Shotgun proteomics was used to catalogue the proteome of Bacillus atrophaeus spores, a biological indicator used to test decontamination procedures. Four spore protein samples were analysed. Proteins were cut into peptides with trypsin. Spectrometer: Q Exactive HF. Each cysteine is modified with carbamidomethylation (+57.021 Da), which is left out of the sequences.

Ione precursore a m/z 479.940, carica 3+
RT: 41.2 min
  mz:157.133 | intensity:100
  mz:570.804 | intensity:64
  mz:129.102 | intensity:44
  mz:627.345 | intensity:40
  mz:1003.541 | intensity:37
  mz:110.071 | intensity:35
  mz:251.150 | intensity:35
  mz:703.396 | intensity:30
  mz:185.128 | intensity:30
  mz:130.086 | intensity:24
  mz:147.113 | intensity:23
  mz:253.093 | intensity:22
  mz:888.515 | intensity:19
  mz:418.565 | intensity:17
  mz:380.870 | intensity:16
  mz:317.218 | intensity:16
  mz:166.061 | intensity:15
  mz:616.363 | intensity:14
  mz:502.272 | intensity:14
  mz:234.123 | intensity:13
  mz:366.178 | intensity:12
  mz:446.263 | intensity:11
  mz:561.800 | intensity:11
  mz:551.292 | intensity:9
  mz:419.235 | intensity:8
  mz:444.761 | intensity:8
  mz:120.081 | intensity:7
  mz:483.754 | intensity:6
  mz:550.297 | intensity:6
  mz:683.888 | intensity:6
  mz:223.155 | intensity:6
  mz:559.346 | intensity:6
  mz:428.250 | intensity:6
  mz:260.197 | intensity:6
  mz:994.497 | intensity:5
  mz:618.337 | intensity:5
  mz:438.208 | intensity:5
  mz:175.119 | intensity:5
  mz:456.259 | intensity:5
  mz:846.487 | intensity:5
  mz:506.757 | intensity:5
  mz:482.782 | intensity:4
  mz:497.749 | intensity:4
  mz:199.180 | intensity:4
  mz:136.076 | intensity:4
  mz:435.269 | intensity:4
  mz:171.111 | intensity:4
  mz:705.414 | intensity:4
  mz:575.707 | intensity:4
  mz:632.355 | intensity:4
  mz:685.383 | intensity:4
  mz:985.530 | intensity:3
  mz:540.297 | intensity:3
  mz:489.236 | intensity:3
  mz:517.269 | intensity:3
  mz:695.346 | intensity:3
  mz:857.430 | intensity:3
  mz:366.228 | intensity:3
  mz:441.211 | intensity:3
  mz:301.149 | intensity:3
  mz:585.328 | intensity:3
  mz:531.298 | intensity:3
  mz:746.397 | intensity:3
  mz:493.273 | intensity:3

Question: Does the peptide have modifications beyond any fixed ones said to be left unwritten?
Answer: No reportable modification.

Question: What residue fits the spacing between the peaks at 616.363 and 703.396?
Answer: gap=87.033; residue=serine (S); residue mass=87.032

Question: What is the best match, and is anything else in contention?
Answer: AIIHDGKSGIEGLK [high]

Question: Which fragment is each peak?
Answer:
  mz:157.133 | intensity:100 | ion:a2
  mz:570.804 | intensity:64 | ion:y11(2+)
  mz:129.102 | intensity:44 | ion:y1-H2O
  mz:627.345 | intensity:40 | ion:y12(2+)
  mz:1003.541 | intensity:37 | ion:y10
  mz:110.071 | intensity:35 | ion:immonium H
  mz:251.150 | intensity:35 | ion:internal IH
  mz:703.396 | intensity:30 | ion:y7
  mz:185.128 | intensity:30 | ion:b2
  mz:130.086 | intensity:24 | ion:y1-NH3
  mz:147.113 | intensity:23 | ion:y1
  mz:253.093 | intensity:22 | ion:internal HD
  mz:888.515 | intensity:19 | ion:y9
  mz:418.565 | intensity:17 | ion:y12(3+)
  mz:380.870 | intensity:16 | ion:y11(3+)
  mz:317.218 | intensity:16 | ion:y3
  mz:166.061 | intensity:15 | ion:?
  mz:616.363 | intensity:14 | ion:y6
  mz:502.272 | intensity:14 | ion:y10(2+)
  mz:234.123 | intensity:13 | ion:?
  mz:366.178 | intensity:12 | ion:internal IHD
  mz:446.263 | intensity:11 | ion:y4
  mz:561.800 | intensity:11 | ion:y11-H2O(2+)
  mz:551.292 | intensity:9 | ion:?
  mz:419.235 | intensity:8 | ion:?
  mz:444.761 | intensity:8 | ion:y9(2+)
  mz:120.081 | intensity:7 | ion:?
  mz:483.754 | intensity:6 | ion:?
  mz:550.297 | intensity:6 | ion:b5
  mz:683.888 | intensity:6 | ion:y13(2+)
  mz:223.155 | intensity:6 | ion:internal IH-CO
  mz:559.346 | intensity:6 | ion:y5
  mz:428.250 | intensity:6 | ion:y4-H2O
  mz:260.197 | intensity:6 | ion:y2
  mz:994.497 | intensity:5 | ion:?
  mz:618.337 | intensity:5 | ion:y12-H2O(2+)
  mz:438.208 | intensity:5 | ion:internal HDGK
  mz:175.119 | intensity:5 | ion:?
  mz:456.259 | intensity:5 | ion:y13(3+)
  mz:846.487 | intensity:5 | ion:?
  mz:506.757 | intensity:5 | ion:?
  mz:482.782 | intensity:4 | ion:?
  mz:497.749 | intensity:4 | ion:?
  mz:199.180 | intensity:4 | ion:?
  mz:136.076 | intensity:4 | ion:?
  mz:435.269 | intensity:4 | ion:b4
  mz:171.111 | intensity:4 | ion:internal GI
  mz:705.414 | intensity:4 | ion:?
  mz:575.707 | intensity:4 | ion:?
  mz:632.355 | intensity:4 | ion:?
  mz:685.383 | intensity:4 | ion:y7-H2O
  mz:985.530 | intensity:3 | ion:y10-H2O
  mz:540.297 | intensity:3 | ion:?
  mz:489.236 | intensity:3 | ion:?
  mz:517.269 | intensity:3 | ion:?
  mz:695.346 | intensity:3 | ion:?
  mz:857.430 | intensity:3 | ion:?
  mz:366.228 | intensity:3 | ion:?
  mz:441.211 | intensity:3 | ion:?
  mz:301.149 | intensity:3 | ion:internal DGK
  mz:585.328 | intensity:3 | ion:?
  mz:531.298 | intensity:3 | ion:?
  mz:746.397 | intensity:3 | ion:?
  mz:493.273 | intensity:3 | ion:y10-H2O(2+)